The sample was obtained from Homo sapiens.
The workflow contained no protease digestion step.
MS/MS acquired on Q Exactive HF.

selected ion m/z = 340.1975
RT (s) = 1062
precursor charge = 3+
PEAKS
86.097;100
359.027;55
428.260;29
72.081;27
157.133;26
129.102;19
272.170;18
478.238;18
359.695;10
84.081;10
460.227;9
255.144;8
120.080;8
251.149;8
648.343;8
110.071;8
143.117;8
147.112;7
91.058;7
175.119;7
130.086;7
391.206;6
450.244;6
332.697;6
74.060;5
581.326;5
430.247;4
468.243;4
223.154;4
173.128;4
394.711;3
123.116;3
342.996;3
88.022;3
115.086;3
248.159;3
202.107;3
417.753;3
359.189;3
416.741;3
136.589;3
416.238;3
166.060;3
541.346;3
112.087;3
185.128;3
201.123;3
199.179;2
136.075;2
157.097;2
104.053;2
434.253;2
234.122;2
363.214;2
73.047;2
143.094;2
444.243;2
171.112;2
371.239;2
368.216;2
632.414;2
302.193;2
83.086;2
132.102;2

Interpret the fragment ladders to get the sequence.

The precursor ion at m/z 340.1975 carries charge 3+, so its neutral mass is 1017.571 Da.

y ions read from the C-terminal end; the starting point is water plus a proton (19.018):
y1 175.119: +156.101 = R
y2 272.170: +97.051 = P
y3 371.239: +99.069 = V
y4 428.260: +57.021 = G
y5 541.346: +113.086 = L/I
Whole peptide (MH+) minus the last y ion: 477.23 = residues not identified by this step

b ladder, starting at 1.007 for a proton, read from the N-terminus:
b(n) 391.206: +390.199 = residues not identified by this step
b(n) 478.238: +87.032 = S
b(n) 648.343: +170.105 = a gap (could be A + V, or G + L/I, in either order)
Going from the last b ion to the whole peptide (MH+ minus water): 352.22 = residues not identified by this step

Together the steps give [390.199]SLGVPR, with each open stretch written as its mass. L = Leu or Ile.

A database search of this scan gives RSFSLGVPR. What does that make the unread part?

- RSF: calculated 390.202, observed 390.199
Total: 1017.572 Da calculated, 1017.571 Da from the precursor.

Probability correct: 99%
Ions assigned:
y1 +R	175.119
y2 +P	272.170
y2(2+)	136.589
y3 +V	371.239
y4 +G	428.260
y5 +L	541.346
b3 +RSF	391.206
b4 +S	478.238
b6 +LG	648.343
y2-NH3	255.144
b4-H2O	460.227
a3	363.214
a4	450.244
internal GV-CO	129.102
internal LG-CO	143.117
internal GV	157.097
internal LG	171.112
internal SL-CO	173.128
internal SL	201.123
Imm-V	72.081
Imm-L/I	86.097
Imm-R-NH3	112.087
Imm-F	120.080